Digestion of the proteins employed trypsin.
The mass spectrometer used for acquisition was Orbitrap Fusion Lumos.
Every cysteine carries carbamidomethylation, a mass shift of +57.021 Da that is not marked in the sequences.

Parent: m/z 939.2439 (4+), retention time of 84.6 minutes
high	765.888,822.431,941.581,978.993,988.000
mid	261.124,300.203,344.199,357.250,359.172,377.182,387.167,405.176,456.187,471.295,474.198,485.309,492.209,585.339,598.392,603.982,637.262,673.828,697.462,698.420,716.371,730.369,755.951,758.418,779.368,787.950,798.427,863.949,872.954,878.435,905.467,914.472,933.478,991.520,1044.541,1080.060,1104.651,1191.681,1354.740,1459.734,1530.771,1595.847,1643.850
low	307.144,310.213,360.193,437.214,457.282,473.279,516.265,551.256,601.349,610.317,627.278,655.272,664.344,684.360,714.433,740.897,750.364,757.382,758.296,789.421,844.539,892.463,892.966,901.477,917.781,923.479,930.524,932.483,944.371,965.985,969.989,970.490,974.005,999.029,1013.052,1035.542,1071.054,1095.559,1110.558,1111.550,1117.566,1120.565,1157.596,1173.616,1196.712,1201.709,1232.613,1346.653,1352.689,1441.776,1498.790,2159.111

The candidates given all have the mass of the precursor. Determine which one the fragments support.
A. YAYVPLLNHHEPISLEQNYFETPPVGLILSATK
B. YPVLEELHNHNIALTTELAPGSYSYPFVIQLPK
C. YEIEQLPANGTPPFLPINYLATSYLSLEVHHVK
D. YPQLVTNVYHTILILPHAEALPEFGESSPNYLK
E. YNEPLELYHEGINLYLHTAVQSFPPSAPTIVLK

B, YPVLEELHNHNIALTTELAPGSYSYPFVIQLPK.

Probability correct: 0.99
Peak labels:
- 261.124: b2+
- 310.213: int(PVL)
- 344.199: int(PFV)
- 357.250: y3+
- 360.193: b3+
- 405.176: int(PGSY)
- 457.282: int(PFVI)
- 471.295: y8++
- 473.279: b4+
- 485.309: y4+
- 492.209: int(PGSYS)
- 585.339: int(PFVIQ)
- 598.392: y5+
- 655.272: int(PGSYSY)
- 673.828: b11++
- 697.462: y6+
- 698.420: int(PFVIQL)
- 730.369: b12++
- 740.897: y13-H2O++
- 757.382: b13-NH3++
- 765.888: b13++
- 789.421: y14-H2O++
- 798.427: y14++
- 822.431: b14++
- 863.949: b15-H2O++
- 872.954: b15++
- 914.472: b16-H2O++
- 923.479: b16++
- 941.581: y8+
- 978.993: b17-H2O++
- 988.000: b17++
- 1035.542: b18-H2O++
- 1044.541: b18++
- 1071.054: b19-H2O++
- 1080.060: b19++
- 1104.651: y9+
- 1191.681: y10+
- 1232.613: b10+
- 1346.653: b11+
- 1354.740: y11+
- 1441.776: y12+
- 1459.734: b12+
- 1498.790: y13+
- 1530.771: b13+
- 1595.847: y14+
- 1643.850: b14+
- 2159.111: b19+